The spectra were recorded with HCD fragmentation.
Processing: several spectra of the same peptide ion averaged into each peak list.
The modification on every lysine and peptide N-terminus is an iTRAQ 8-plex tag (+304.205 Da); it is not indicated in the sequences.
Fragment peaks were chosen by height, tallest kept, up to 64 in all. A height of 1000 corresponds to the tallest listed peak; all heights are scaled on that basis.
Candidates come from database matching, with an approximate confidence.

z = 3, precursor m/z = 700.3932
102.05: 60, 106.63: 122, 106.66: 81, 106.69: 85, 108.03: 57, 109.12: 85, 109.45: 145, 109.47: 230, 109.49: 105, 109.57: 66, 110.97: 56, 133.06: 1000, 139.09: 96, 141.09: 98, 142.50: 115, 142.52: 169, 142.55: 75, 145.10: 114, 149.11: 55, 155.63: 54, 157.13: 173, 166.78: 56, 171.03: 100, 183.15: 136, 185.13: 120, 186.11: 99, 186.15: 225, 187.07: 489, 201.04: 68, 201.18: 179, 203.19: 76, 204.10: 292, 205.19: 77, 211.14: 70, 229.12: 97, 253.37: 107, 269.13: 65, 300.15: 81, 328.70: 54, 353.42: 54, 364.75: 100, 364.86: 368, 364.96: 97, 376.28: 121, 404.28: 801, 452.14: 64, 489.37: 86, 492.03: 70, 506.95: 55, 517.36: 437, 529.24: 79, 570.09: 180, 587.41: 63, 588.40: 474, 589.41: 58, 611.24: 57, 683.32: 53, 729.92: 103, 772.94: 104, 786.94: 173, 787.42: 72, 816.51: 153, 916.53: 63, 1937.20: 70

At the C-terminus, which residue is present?
Asparagine (N).

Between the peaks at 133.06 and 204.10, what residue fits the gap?
Delta = 71.04; match: alanine (A) (residue mass 71.04).

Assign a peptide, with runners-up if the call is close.
#1 VLAIDIDEERNPILAN, very high

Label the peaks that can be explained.
133.06 = y1, 404.28 = b1, 187.07 = y2-NH3, 588.40 = b3, 517.36 = b2, 204.10 = y2, 157.13 = int. LA-CO, 786.94 = b11++, 816.51 = b5, 183.15 = int. PI-CO, 376.28 = a1, 185.13 = int. LA, 729.92 = b10++, 229.12 = int. ID, 489.37 = a2, 300.15 = y3-NH3, 529.24 = int. EERN, 211.14 = int. PI, 102.05 = immonium E, 589.41 = b3 isotope

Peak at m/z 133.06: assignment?
The peak at m/z 133.06 is y1: the last residue (N), charge 1+.